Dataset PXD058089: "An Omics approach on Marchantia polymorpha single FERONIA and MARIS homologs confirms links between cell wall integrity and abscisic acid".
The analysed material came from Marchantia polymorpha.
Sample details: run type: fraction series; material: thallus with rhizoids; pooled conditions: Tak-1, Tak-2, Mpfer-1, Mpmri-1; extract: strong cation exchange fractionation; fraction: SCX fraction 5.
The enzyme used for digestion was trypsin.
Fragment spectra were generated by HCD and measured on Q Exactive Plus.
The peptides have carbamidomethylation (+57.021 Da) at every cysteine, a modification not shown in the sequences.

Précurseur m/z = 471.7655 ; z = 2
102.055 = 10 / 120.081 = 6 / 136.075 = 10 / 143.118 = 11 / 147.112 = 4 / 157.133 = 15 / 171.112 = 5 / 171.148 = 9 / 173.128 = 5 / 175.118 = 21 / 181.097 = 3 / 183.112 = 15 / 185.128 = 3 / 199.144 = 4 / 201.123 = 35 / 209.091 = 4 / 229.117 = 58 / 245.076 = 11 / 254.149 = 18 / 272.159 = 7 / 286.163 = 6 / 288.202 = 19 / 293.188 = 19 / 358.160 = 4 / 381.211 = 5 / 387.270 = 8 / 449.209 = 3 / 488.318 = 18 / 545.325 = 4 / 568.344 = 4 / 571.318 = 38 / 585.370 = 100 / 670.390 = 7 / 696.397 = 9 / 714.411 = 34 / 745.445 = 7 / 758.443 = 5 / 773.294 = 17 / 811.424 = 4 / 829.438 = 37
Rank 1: LDEPTVLR [99%]
Modified residues: none | Theoretical neutral mass: 941.5182 Da | Intensity explained: 65% | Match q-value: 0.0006 | Order not shown by the fragments: none
Peak identities:
102.055 = 10 [imm(E)] / 120.081 = 6 [?] / 136.075 = 10 [?] / 143.118 = 11 [?] / 147.112 = 4 [?] / 157.133 = 15 [?] / 171.112 = 5 [?] / 171.148 = 9 [?] / 173.128 = 5 [?] / 175.118 = 21 [y1+] / 181.097 = 3 [?] / 183.112 = 15 [?] / 185.128 = 3 [?] / 199.144 = 4 [?] / 201.123 = 35 [a2+] / 209.091 = 4 [?] / 229.117 = 58 [b2+] / 245.076 = 11 [int DE] / 254.149 = 18 [?] / 272.159 = 7 [?] / 286.163 = 6 [?] / 288.202 = 19 [y2+] / 293.188 = 19 [y5++] / 358.160 = 4 [b3+] / 381.211 = 5 [?] / 387.270 = 8 [y3+] / 449.209 = 3 [?] / 488.318 = 18 [y4+] / 545.325 = 4 [?] / 568.344 = 4 [y5-NH3+] / 571.318 = 38 [?] / 585.370 = 100 [y5+] / 670.390 = 7 [?] / 696.397 = 9 [y6-H2O+] / 714.411 = 34 [y6+] / 745.445 = 7 [?] / 758.443 = 5 [?] / 773.294 = 17 [?] / 811.424 = 4 [y7-H2O+] / 829.438 = 37 [y7+]